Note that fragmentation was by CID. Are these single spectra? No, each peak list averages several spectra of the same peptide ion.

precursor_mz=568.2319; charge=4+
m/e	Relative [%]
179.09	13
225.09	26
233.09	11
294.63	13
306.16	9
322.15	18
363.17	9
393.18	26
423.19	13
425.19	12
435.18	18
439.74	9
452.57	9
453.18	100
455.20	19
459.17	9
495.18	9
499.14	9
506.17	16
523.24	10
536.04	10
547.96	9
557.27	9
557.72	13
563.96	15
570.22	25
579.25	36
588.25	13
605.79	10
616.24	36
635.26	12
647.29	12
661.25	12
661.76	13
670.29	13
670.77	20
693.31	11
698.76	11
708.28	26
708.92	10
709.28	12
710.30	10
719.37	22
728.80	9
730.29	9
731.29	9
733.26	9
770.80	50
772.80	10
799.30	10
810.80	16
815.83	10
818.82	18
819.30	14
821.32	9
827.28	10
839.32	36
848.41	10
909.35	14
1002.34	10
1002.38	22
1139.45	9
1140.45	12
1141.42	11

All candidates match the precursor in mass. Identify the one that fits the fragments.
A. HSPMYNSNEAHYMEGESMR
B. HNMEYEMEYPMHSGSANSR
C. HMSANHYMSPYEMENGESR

Selected: A, HSPMYNSNEAHYMEGESMR. Matched b and y ions per candidate: 14 for A, 0 for B and 2 for C.

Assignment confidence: very high
Peak labels:
  225.09 b2
  322.15 b3
  393.18 y3
  425.19 a4
  435.18 b4-H2O
  453.18 b4
  563.96 precursor-NH3^4+
  570.22 y9^2+
  579.25 y5
  588.25 a5
  616.24 b5
  661.25 y11-H2O^2+
  661.76 y11-NH3^2+
  708.28 y6
  709.28 y6 13C
  730.29 b6
  770.80 y13^2+
  772.80 b13-H2O^2+
  799.30 b7-H2O
  818.82 y14-H2O^2+
  819.30 y14-NH3^2+
  821.32 y7-H2O
  839.32 y7
  909.35 y15^2+
  1002.38 y8
  1139.45 y9
  1140.45 y9 13C